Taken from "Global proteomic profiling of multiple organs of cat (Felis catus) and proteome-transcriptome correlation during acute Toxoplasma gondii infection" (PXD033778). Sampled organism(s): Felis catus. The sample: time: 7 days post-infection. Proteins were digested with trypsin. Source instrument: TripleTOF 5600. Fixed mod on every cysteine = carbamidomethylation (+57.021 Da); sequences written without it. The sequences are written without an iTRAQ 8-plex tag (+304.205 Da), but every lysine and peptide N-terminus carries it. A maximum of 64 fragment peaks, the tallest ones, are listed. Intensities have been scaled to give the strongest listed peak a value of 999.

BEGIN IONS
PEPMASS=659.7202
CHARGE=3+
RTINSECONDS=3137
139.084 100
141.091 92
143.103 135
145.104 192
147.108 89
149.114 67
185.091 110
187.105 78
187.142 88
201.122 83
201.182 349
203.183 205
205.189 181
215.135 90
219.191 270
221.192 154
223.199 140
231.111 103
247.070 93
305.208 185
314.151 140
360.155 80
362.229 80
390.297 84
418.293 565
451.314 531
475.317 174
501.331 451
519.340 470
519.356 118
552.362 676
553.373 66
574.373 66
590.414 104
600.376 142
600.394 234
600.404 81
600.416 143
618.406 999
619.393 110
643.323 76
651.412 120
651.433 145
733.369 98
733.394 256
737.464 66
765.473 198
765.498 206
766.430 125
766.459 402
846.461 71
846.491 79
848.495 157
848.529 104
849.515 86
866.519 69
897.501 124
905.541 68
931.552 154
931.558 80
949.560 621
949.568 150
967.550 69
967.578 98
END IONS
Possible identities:
  LTVFTTLMDVTK: 0.99
Mods: only the fixed ones
Chemical formula: C76[13C]14H153N19[15N]2O25S
Theoretical neutral mass: 1976.1478 Da
Error: -4.5 ppm
Share of listed intensity explained: 49%
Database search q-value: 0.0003
Protein's organism: Felis catus
Order not fixed by the main ion series: none
Peak assignments:
- int. TL-CO, 187.142
- int. TV, 201.122
- int. TL, 215.135
- int. MD, 247.070
- intact tag, 305.208
- int. LMD, 360.155
- a1, 390.297
- b1, 418.293
- y1, 451.314
- b2-H2O, 501.331
- b2, 519.340
- y2, 552.362
- a3, 590.414
- b3-H2O, 600.404
- b3, 618.406
- y3, 651.433
- b4, 765.473
- y4, 766.459
- b5, 866.519
- y5, 897.501
- b6-H2O, 949.568
- b6, 967.578